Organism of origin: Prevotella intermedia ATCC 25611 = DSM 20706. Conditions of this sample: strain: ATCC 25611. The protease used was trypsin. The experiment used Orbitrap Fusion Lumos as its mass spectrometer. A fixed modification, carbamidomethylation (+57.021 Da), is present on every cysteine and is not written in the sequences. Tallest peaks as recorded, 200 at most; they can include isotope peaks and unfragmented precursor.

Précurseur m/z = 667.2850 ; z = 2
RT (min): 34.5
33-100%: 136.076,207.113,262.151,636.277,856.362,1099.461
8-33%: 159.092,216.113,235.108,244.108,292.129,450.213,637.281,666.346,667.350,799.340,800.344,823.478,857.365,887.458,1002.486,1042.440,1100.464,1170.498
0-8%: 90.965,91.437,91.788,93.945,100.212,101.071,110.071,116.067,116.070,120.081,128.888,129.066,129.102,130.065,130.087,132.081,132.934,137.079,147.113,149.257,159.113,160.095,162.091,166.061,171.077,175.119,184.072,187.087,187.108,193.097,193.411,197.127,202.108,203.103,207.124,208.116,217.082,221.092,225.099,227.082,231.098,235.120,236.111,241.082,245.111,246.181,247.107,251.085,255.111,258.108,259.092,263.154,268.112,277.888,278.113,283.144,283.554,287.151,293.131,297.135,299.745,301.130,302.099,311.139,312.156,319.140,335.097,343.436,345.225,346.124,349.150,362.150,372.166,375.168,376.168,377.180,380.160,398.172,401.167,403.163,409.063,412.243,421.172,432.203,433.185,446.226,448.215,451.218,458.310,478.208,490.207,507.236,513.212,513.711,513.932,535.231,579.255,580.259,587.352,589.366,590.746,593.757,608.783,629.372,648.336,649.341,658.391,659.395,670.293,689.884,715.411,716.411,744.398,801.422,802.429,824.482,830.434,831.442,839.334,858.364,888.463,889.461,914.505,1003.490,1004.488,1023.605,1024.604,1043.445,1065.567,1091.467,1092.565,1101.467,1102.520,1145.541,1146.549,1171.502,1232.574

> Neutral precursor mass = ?
1332.555 Da. Working: subtract the proton mass 1.00728 from the m/z, then multiply by 2.

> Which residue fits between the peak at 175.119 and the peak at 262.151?
The peaks are 87.032 apart, matching serine (S) with residue mass 87.032.

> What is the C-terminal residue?
Arginine [R].

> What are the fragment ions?
856.362 → y8
1099.461 → y10
262.151 → y2
636.277 → y6
136.076 → immonium Y
207.113 → a2
857.365 → y8 isotope
159.092 → immonium W
799.340 → y7
235.108 → b2
1100.464 → y10 isotope
292.129 → b3
216.113 → internal GW-28
244.108 → internal GW
1042.440 → y9
1170.498 → y11
450.213 → a4
637.281 → y6 isotope
800.344 → y7 isotope
175.119 → y1
448.215 → y4
1043.445 → y9 isotope
301.130 → internal GWG
1171.502 → y11 isotope
507.236 → a5
513.212 → y9-17^2+
579.255 → y5
839.334 → y8-17
858.364 → y8 2nd isotope
372.166 → internal AGWG
535.231 → b5
1101.467 → y10 2nd isotope
208.116 → a2 isotope
221.092 → internal GY
137.079 → immonium Y isotope
160.095 → immonium W isotope
236.111 → b2 isotope
478.208 → b4
377.180 → y3
193.097 → internal GY-28
293.131 → b3 isotope
263.154 → y2 isotope
513.711 → y9-17^2+ isotope
101.071 → internal AG-28
451.218 → a4 isotope
278.113 → internal GYG
580.259 → y5 isotope
245.111 → internal GW isotope
129.066 → internal AG

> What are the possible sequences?
YAGWGYGMADSR
P(correct): 99%
Other candidates: -

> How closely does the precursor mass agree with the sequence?
-0.2 ppm, based on a calculated m/z of 667.2851.

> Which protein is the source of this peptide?
Uncharacterized protein (CTM53_02350, A0AAJ3RRC2), residues 214 to 225 (other genes whose proteins hold it: 11).

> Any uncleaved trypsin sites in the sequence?
No missed sites.

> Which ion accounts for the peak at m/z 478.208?
That's b4 at m/z 478.208, in other words the first 4 residues (YAGW), charge 1+.